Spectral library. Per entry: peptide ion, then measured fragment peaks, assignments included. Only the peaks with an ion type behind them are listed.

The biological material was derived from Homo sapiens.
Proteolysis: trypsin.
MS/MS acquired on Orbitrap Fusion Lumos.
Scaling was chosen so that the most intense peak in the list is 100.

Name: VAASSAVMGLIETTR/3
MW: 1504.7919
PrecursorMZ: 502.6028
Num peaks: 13
143.12 29 a2
171.11 23 b2
175.12 42 y1
311.17 13 b4-18
377.21 32 y3
487.25 30 b6
506.26 100 y4
619.34 90 y5
659.35 16 y13-18^2
732.42 23 y6
789.44 96 y7
920.49 47 y8
1019.56 17 y9
Match probability: 0.99